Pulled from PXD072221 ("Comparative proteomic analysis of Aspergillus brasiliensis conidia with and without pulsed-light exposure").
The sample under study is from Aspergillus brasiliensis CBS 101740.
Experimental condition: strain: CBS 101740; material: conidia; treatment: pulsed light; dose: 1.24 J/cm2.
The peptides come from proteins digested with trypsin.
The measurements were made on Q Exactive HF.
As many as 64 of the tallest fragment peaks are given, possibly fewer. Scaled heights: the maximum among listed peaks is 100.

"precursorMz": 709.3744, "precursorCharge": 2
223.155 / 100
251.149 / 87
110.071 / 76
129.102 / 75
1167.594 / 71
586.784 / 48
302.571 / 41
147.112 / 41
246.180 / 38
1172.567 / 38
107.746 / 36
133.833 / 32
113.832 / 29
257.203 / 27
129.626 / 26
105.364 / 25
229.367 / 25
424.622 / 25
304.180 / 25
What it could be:
  HLAEIEHLNDVK (90%)
Bonds covered: 3 of 11; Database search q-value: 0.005; Protein match: Oleate hydratase (ASPBRDRAFT_133809, A0A1L9U9A2); Protein positions: 201-212; Taxon: Aspergillus brasiliensis; Order not fixed by the main ion series: H1-L2, A3-D10
Identified fragments: 223.155: a2, 251.149: b2, 110.071: imm(H), 129.102: y1-H2O, 1167.594: y10, 586.784: b10++, 147.112: y1, 246.180: y2, 1172.567: b10